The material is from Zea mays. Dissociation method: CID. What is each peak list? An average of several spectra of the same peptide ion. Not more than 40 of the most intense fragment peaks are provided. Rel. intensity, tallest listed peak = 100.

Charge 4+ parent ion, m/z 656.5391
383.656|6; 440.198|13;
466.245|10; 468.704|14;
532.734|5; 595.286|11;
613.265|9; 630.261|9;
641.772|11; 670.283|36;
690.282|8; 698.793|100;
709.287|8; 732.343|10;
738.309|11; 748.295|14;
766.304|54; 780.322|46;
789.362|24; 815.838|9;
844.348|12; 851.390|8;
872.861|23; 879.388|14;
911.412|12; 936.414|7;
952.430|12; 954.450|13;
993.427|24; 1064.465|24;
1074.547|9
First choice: PYYGGGGGGLGGAYGGGGSEYGHEGRPH
How sure: near certain
Not ruled out: none found
Chemical formula: C114H155N35O38
Calculated monoisotopic mass: 2622.1272 Da
Explained intensity: 86%
Marked peaks: y4 466.245, y5 595.286, y6 732.343, y7 789.362, y8 952.430, y11^2 613.265, y12^2 641.772, y13^2 670.283, y14^2 698.793, y15^2 780.322, y16^2 815.838, y17^2 844.348, y18^2 872.861, b8 709.287, b9 766.304, b10 879.388, b11 936.414, b12 993.427, b13 1064.465, y14-17^2 690.282, b9-18 748.295, a9 738.309, a10 851.390